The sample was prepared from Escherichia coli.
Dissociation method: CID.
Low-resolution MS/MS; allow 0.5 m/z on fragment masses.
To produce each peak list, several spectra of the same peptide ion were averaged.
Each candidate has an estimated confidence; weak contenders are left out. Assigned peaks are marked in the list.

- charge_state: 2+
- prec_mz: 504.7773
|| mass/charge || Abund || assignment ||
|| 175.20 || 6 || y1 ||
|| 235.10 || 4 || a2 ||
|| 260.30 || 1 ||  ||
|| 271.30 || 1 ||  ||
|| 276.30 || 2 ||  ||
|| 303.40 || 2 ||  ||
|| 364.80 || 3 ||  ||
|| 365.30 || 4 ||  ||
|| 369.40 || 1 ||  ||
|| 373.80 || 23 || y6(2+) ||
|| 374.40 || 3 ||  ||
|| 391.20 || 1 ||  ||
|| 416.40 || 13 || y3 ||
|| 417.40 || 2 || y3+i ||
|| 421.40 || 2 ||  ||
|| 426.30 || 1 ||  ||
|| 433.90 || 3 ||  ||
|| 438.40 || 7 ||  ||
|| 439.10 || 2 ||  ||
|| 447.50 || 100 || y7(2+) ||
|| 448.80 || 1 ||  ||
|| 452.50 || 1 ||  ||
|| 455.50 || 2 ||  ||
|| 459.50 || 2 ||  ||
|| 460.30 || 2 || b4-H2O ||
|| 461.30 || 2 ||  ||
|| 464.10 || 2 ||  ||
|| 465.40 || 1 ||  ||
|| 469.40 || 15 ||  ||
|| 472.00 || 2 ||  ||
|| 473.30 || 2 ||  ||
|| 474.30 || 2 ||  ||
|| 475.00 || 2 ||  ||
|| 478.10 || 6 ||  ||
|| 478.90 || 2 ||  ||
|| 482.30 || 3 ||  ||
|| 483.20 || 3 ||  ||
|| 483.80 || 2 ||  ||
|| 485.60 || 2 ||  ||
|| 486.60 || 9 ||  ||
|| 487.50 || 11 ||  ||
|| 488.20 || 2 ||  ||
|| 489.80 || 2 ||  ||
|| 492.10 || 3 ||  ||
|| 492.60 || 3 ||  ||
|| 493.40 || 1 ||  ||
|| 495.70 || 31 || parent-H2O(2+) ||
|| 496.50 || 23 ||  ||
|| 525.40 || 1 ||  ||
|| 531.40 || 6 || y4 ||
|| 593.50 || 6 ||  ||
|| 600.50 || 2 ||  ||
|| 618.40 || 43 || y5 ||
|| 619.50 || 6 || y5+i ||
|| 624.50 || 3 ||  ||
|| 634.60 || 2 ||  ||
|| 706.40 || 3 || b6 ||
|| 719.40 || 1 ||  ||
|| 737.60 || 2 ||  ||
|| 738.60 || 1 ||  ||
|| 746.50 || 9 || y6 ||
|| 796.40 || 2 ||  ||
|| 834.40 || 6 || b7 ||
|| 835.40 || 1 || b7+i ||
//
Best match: DFKSDIKR (confidence 0.99)
Theoretical neutral mass: 1007.5400 Da
Bond coverage: 7 of 7
Protein match: Citrate synthase (gltA, P0ABH7)
Residues: 420-427
Stretches of unproven order: none